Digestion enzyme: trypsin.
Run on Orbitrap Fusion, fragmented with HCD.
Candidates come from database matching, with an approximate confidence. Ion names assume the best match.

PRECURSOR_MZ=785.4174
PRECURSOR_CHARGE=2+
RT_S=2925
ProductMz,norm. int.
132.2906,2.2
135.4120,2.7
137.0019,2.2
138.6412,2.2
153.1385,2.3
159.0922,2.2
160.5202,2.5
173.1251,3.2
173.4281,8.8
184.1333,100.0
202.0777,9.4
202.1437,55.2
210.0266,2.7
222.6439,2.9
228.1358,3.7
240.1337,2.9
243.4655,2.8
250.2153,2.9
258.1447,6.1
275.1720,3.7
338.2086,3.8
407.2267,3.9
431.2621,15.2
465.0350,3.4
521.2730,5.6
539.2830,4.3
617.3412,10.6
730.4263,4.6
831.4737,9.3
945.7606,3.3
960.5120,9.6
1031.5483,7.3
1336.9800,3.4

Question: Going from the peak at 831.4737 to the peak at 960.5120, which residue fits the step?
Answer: The gap amounts to 129.0383; the matching residue is glutamate (E) at residue mass 129.0426.

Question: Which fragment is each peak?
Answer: {"y2 +QK": 275.17, "y4 +GV": 431.26, "y5 +W": 617.34, "y6 +L": 730.43, "y7 +T": 831.47, "y8 +E": 960.51, "y9 +A": 1031.55, "b3 +[Gln->pyro-Glu]-QLI": 338.21, "b5 +NS": 539.28, "y2-NH3": 258.14, "b5-H2O": 521.27, "immonium W": 159.09}

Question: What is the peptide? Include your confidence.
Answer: [Gln->pyro-Glu]-QLINSAETLWGVQK
Posterior probability: 99%
Lower-ranked matches: none

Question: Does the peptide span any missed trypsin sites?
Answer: No.